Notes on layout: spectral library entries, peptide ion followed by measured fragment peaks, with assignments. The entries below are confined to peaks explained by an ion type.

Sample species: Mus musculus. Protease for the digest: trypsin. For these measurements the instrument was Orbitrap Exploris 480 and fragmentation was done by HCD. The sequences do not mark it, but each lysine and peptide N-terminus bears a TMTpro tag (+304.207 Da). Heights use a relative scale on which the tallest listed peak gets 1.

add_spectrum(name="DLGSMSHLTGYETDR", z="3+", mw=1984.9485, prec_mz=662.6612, data={136.08: (0.09, "immonium Y"), 158.09: (0.05, "y1-NH3"), 175.12: (0.44, "y1"), 197.10: (0.09, "int(SH-CO)"), 221.09: (0.03, "int(GY)"), 223.16: (0.08, "int(HL-CO)"), 225.10: (0.11, "int(SH)"), 251.15: (0.08, "int(HL)"), 273.12: (0.05, "y2-NH3"), 290.15: (0.02, "y2"), 322.14: (0.02, "int(TGY)"), 338.18: (0.02, "int(SHL)"), 374.17: (0.04, "y3-NH3"), 391.20: (0.11, "y3"), 420.24: (0.15, "b1"), 451.19: (0.03, "int(TGYE)"), 507.76: (0.11, "b7-H2O++"), 516.76: (0.13, "b7++"), 520.24: (0.05, "y4"), 533.33: (0.09, "b2"), 546.26: (0.07, "y9++"), 573.31: (0.03, "b8++"), 590.35: (0.19, "b3"), 614.82: (0.03, "b9-H2O++"), 649.39: (0.07, "a4"), 652.34: (0.03, "b10++"), 656.66: (0.03, "prec-H2O+++"), 659.37: (0.14, "b4-H2O"), 677.38: (0.45, "b4"), 683.30: (0.08, "y5"), 740.32: (0.39, "y6"), 780.43: (0.07, "a5"), 783.87: (0.02, "y14++"), 790.41: (0.07, "b5-H2O"), 808.42: (0.34, "b5"), 823.36: (0.06, "y7-H2O"), 824.35: (0.04, "y7-NH3"), 841.37: (1.00, "y7"), 867.46: (0.12, "a6"), 877.45: (0.32, "b6-H2O"), 895.46: (0.63, "b6"), 936.45: (0.05, "y8-H2O"), 954.46: (0.59, "y8"), 1032.52: (0.03, "b7"), 1073.51: (0.02, "y9-H2O"), 1091.52: (0.14, "y9"), 1160.54: (0.03, "y10-H2O"), 1178.55: (0.12, "y10"), 1309.59: (0.03, "y11"), 1310.59: (0.03, "y11 M+1"), 1396.62: (0.02, "y12"), 1397.63: (0.02, "y12 M+1"), 1453.64: (0.07, "y13")})
Match confidence: 99%

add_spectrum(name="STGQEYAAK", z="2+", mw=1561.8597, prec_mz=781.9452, data={305.22: (0.61, "whole tag"), 392.25: (0.56, "b1"), 451.32: (1.00, "y1"), 493.30: (0.17, "b2"), 522.36: (0.86, "y2"), 550.32: (0.36, "b3"), 593.40: (0.58, "y3"), 650.38: (0.23, "a4"), 678.38: (0.42, "b4"), 756.46: (0.46, "y4"), 772.94: (0.14, "prec-H2O++"), 779.43: (0.21, "a5"), 807.42: (0.98, "b5"), 885.50: (0.29, "y5"), 942.49: (0.24, "a6"), 970.49: (0.80, "b6"), 1041.52: (0.76, "b7"), 1070.59: (0.29, "y7"), 1112.56: (0.55, "b8"), 1171.63: (0.20, "y8")})
Match confidence: 99%